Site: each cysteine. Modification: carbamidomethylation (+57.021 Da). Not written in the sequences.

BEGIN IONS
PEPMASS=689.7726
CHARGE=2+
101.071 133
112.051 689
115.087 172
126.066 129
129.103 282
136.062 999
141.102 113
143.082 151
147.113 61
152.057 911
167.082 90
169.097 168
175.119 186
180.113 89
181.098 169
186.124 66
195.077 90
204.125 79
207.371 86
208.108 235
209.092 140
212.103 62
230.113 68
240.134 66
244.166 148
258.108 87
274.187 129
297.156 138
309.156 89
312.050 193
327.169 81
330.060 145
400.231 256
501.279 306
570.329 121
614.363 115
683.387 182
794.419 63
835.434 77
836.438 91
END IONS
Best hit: AADNQS(ph)LTGS(ph)VR
Est. probability: 0.95
Next best: -
Modifications: phosphorylation on S6 and phosphorylation on S10; Molecular formula: C48H85N17O26P2; Error: -1.5 ppm; Explained intensity: 21%; Cleavages seen: 4 of 11; Precursor neutral mass: 1377.531 Da; Order taken from the database: N4-S10
Fragment assignments:
ion	m/z
Imm-Q	101.071
a2	115.087
b2	143.082
y1	175.119
a3	230.113
b3	258.108
y2	274.187
y4-H3PO4	400.231
y5-H3PO4	501.279
y6-H3PO4	614.363

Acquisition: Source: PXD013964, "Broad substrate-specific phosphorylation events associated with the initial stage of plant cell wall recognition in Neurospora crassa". The sample analysed here came from Neurospora crassa. Recorded for this sample: strain: FGSC 2489; genotype: wild type; medium: Vogel's salts, pre-grown on 2% sucrose; treatment: cellobiose; dose: 0.5%; time: 2 minute; extract: IMAC phosphopeptide enrichment. MS used: Q Exactive.